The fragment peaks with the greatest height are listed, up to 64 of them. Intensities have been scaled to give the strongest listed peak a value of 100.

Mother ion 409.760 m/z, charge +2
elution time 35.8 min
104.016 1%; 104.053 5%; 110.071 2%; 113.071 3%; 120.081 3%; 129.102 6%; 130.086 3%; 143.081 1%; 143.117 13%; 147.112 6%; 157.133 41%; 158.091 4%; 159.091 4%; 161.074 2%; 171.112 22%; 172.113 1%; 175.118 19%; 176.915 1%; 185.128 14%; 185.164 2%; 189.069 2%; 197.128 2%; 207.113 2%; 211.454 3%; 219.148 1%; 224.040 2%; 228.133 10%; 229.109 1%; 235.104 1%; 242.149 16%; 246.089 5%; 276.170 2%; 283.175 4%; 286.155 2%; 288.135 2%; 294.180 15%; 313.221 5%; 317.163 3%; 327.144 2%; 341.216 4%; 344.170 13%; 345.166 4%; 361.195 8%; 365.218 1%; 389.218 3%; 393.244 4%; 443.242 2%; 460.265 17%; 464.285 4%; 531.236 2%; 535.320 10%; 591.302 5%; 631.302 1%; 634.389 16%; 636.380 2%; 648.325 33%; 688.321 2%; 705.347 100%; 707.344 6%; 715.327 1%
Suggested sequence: AIVAAVFK (prob. 99%)
Elemental formula: C40H67N9O9; Monoisotopic mass: 817.5062 Da; Share of listed intensity explained: 31%; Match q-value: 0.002; Neutral mass: 817.505 Da; Order not fixed by the main ion series: A1-I2
Explained peaks: 147.112 [y1]; 294.180 [y2]; 393.244 [y3]; 464.285 [y4]; 535.320 [y5]; 634.389 [y6]; 185.128 [b2]; 129.102 [y1-H2O]; 130.086 [y1-NH3]; 276.170 [y2-H2O]; 157.133 [a2]; 242.149 [int(VAA)]; 341.216 [int(VAAV)]; 389.218 [int(AAVF)]; 120.081 [immonium F]
Looks chimeric with: LGGMVWR (2+, m/z 409.72): 171.112 [b2]; 175.118 [y1]; 228.133 [b3]; 361.195 [y2]; 460.265 [y3]; 591.302 [y4]; 648.325 [y5]; 705.347 [y6]

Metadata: Protease: trypsin. MS used: Q Exactive HF.